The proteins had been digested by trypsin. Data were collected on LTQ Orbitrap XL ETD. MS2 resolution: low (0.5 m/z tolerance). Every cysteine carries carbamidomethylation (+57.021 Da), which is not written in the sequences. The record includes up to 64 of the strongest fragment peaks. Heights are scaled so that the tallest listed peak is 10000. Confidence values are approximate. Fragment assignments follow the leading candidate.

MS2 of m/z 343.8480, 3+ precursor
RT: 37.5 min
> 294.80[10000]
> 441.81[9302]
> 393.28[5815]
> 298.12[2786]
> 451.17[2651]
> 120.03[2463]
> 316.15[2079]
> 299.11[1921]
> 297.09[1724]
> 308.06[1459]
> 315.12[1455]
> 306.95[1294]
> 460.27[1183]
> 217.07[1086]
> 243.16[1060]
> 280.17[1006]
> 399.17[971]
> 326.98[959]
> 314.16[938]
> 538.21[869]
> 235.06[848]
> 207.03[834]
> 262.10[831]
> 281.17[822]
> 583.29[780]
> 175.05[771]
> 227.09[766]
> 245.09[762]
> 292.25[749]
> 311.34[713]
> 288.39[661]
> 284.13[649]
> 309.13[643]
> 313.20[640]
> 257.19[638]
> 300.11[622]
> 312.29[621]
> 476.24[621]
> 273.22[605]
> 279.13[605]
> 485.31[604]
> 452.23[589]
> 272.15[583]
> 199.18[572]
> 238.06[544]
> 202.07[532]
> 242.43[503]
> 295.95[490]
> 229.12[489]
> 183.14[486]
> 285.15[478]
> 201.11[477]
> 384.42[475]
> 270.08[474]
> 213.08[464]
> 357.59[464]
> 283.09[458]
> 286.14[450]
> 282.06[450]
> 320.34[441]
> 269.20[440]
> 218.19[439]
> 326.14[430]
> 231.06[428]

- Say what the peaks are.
  120.03 F immonium, 175.05 y1, 217.07 a2, 262.10 y2, 294.80 y8^3+, 298.12 b3-18, 316.15 b3 or b6^2+, 393.28 y7^2+, 399.17 y3, 441.81 y8^2+, 583.29 y5

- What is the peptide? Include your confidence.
  - FPAMAIHSR - 0.99